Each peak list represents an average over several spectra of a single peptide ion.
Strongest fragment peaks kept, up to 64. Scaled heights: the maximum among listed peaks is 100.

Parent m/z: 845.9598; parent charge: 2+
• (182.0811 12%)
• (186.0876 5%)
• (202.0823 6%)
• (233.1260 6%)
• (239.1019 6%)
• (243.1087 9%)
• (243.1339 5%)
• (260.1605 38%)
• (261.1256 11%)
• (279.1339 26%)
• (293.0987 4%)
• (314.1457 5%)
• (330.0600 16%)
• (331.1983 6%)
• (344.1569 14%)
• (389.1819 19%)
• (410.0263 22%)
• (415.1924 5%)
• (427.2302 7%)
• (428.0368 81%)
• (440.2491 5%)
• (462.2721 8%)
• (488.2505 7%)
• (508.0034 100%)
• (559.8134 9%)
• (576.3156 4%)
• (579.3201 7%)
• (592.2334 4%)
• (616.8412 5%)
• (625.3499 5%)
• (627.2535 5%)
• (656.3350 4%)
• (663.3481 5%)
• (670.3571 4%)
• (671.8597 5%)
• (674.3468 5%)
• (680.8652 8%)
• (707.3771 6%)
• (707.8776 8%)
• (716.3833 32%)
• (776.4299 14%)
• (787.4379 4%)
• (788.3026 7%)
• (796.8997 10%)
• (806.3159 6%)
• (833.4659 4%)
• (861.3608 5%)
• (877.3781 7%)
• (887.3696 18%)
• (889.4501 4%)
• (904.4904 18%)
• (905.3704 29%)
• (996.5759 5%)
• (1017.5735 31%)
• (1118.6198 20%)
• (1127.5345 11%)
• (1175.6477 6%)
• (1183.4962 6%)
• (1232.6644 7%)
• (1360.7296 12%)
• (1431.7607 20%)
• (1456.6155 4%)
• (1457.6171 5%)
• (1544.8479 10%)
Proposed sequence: KGYINSLGALTGGQALQ
Posterior probability: 0.99
Modified residues: none
Calculated monoisotopic mass: 1689.9050 Da
Share of listed intensity explained: 40%
Bonds covered: 12 of 16
Organism: Escherichia coli
Marked peaks: y2 (260.16) | b15++ (716.38) | b10 (1017.57) | b11 (1118.62) | b15 (1431.76) | b9 (904.49) | b7 (776.43) | internal TGGQ (344.16) | b14 (1360.73) | b16 (1544.85) | internal GGQ (243.11) | b11++ (559.81) | b4 (462.27) | b15-NH3++ (707.88) | b14++ (680.87) | b13 (1232.66) | b12-H2O++ (579.32) | y3 (331.20) | b15-H2O++ (707.38) | b12 (1175.65) | b13++ (616.84) | y2-NH3 (243.13) | b14-H2O++ (671.86) | b6 (663.35) | internal GGQA (314.15) | y7 (674.35) | y7-H2O (656.34) | b5 (576.32) | y8 (787.44)

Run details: Organism(s): Escherichia coli. Fragmented by HCD.